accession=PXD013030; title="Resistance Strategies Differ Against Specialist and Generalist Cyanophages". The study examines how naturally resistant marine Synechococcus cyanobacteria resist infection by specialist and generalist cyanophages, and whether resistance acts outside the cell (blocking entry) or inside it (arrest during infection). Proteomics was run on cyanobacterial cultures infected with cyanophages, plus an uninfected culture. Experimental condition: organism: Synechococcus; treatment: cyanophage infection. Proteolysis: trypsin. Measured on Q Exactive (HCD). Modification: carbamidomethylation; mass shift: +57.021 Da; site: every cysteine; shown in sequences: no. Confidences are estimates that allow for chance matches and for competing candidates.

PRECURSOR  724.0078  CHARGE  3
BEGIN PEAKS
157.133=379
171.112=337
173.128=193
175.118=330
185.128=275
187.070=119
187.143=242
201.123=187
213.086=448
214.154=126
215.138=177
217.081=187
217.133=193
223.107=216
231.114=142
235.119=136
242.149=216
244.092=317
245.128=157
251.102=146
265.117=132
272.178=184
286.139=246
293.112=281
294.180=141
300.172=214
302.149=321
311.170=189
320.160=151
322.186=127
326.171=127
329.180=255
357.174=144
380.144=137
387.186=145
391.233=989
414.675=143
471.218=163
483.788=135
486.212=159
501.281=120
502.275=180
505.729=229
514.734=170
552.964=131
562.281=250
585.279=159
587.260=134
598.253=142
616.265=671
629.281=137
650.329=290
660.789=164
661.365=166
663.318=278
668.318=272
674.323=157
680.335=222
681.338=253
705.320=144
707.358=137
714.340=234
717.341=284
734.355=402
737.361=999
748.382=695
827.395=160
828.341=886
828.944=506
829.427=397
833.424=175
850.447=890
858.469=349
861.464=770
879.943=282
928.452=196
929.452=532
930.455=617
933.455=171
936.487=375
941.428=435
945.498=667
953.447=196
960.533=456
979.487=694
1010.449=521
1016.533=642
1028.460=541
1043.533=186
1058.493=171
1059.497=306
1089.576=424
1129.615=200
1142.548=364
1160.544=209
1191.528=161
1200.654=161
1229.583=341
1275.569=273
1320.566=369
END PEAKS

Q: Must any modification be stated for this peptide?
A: No, nothing to report.

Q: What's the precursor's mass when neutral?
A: It is 2169.002 Da, since (m/z − 1.00728) × 3 gives that value.

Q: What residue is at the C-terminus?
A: The residue is lysine (K).

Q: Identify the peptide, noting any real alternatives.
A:
1) ERSENPDLSYEISMQPFK	secure, 99%

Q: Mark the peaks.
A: 294.180 y2, 326.171 internal PDL, 380.144 internal SYE, 391.233 y3, 414.675 b7++, 471.218 b8++, 501.281 y4-H2O, 505.729 b9-H2O++, 514.734 b9++, 587.260 b10-H2O++, 598.253 b5-H2O, 616.265 b5, 650.329 y5, 660.789 b11++, 663.318 y11-NH3++, 737.361 y6, 828.341 b7, 833.424 y7-NH3, 850.447 y7, 941.428 b8, 979.487 y8, 1010.449 b9-H2O, 1028.460 b9, 1142.548 y9, 1191.528 b10, 1229.583 y10, 1320.566 b11

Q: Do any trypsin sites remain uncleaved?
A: The enzyme failed to cut after R2, giving a count of 1.